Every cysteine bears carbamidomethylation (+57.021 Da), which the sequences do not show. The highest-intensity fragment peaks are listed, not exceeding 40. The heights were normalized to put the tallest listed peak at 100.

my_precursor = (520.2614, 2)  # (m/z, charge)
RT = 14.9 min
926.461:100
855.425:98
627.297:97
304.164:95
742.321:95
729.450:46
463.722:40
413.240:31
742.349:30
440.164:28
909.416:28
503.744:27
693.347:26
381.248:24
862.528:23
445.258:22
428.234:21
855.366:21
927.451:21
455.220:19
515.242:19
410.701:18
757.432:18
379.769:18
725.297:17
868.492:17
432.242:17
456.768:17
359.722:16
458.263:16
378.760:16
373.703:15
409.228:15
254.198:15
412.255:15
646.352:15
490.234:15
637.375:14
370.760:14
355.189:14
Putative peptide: LALDHADER
Match confidence: high, 98%
Mods: none
Precursor mass error: -1.1 ppm
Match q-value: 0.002
Stretches of unproven order: A2-L3, A6-D7, E8-R9
Annotated peaks:
m/z 304.164: y2
m/z 490.234: y4
m/z 627.297: y5
m/z 742.321: y6
m/z 463.722: y8(2+)
m/z 413.240: b4
m/z 725.297: y6-NH3
m/z 909.416: y8-NH3

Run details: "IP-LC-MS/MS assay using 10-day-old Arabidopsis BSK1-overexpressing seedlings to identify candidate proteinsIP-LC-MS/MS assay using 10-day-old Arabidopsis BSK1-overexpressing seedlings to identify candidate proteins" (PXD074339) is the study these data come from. Origin (species): Arabidopsis thaliana. Sample conditions: material: seedlings; time: 10 days; extract: anti-GFP immunoprecipitation. Protease: trypsin. The spectra come from timsTOF Pro, and fragmentation was by CID.